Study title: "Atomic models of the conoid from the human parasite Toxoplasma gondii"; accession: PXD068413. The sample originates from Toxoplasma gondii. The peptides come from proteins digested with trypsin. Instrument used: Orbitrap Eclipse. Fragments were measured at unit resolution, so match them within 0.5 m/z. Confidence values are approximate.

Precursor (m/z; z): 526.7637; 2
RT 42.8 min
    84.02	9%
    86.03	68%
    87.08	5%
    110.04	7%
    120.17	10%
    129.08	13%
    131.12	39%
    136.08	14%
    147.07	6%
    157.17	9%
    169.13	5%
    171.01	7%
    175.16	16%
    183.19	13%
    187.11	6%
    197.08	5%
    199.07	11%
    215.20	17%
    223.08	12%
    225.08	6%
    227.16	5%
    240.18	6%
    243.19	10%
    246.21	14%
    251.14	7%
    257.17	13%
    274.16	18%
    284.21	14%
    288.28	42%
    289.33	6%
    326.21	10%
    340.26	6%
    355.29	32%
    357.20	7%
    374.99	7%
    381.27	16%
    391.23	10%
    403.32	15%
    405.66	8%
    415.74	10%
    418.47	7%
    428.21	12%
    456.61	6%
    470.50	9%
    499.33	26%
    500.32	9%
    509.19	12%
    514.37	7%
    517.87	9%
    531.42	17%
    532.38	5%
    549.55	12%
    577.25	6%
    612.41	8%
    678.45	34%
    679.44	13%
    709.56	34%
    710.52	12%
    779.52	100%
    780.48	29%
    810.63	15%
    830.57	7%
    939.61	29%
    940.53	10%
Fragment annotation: 175.16 (y(1)+ +R) | 288.28 (y(2)+ +L) | 403.32 (y(3)+ +D) | 531.42 (y(4)+ +Q) | 678.45 (y(5)+ +F) | 779.52 (y(6)+ +T) | 939.61 (y(7)+ +C[+57.0215]) | 470.50 (y(7)++) | 274.16 (b(2)+ +LC[+57.0215]) | 157.17 (y(1)-H2O+) | 514.37 (y(4)-NH3+) | 357.20 (b(3)-H2O+) | 246.21 (a(2)+) | 517.87 (parent-H2O++) | 120.17 (immonium F) | 532.38 (y(4)+ 13C) | 679.44 (y(5)+ 13C) | 780.48 (y(6)+ 13C) | 940.53 (y(7)+ 13C)
Rank 1: LC[+57.0215]TFQDLR (99%)
Mods: carbamidomethylation on C2; Calculated monoisotopic mass: 1051.5121 Da; Bonds covered: 7 of 7; Protein: Transmembrane protein (TGME49_288710, S8GHE1); Organism: Toxoplasma gondii; Observed mass: 1051.513 Da